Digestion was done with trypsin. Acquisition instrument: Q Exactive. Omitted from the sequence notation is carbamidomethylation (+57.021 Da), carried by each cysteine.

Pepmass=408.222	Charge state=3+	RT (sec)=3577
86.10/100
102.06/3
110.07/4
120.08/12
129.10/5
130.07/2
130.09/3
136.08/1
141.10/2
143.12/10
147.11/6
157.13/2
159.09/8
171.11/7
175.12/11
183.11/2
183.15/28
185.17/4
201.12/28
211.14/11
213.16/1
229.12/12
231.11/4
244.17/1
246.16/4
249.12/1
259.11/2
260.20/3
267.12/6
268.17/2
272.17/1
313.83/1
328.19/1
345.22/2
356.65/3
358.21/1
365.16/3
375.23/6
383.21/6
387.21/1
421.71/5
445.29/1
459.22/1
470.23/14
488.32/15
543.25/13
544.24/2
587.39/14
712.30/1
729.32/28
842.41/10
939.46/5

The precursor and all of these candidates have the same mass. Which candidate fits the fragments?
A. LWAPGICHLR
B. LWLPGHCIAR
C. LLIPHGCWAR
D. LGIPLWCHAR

Answer: D

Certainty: secure
Interpreted peaks:
  175.12 y1
  246.16 y2
  383.21 y3
  543.25 y4
  729.32 y5
  365.16 y5(2+)
  842.41 y6
  421.71 y6(2+)
  939.46 y7
  470.23 y7(2+)
  313.83 y7(3+)
  171.11 b2
  712.30 y5-17
  356.65 y5-17(2+)
  143.12 a2
  183.15 internal IP-28
  211.14 internal IP
  268.17 internal GIP
  86.10 Imm-L/I
  110.07 Imm-H
  159.09 Imm-W
Probably co-isolated: DLVLSLR [z=2] - b2 229.12, b3 328.19, y3 375.23, y4 488.32, y5 587.39